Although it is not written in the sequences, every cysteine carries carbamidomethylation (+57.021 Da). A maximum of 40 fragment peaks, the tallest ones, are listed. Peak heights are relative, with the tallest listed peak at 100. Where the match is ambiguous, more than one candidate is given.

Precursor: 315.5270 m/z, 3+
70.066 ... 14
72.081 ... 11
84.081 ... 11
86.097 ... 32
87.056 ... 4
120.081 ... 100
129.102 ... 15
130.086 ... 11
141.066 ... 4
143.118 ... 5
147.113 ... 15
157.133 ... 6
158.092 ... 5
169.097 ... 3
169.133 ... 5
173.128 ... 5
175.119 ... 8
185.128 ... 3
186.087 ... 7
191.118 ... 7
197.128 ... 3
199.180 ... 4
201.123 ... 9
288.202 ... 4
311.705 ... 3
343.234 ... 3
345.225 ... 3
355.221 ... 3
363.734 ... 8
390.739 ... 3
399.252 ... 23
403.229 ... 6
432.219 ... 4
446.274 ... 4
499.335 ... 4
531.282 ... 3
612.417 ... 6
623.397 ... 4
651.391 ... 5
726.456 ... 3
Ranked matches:
* FANLRPVK, probability 99%
Mass error: -1.2 ppm; Intensity explained: 78%; Observed mass: 943.559 Da
Matched peaks:
70.07: imm(P)
72.08: imm(V)
84.08: imm(K-NH3)
86.10: imm(L/I)
87.06: imm(N)
120.08: imm(F)
129.10: y1-H2O+
130.09: y1-NH3+
147.11: y1+
158.09: internal AN-CO
169.13: internal PV-CO
186.09: internal AN
191.12: a2+
197.13: internal PV
343.23: y3+
355.22: y6-NH3++
363.73: y6++
390.74: y7-NH3++
399.25: y7++
499.34: y4+
612.42: y5+
726.46: y6+

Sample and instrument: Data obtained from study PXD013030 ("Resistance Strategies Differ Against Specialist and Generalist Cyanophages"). Proteolytic enzyme: trypsin. Measured on Q Exactive (HCD).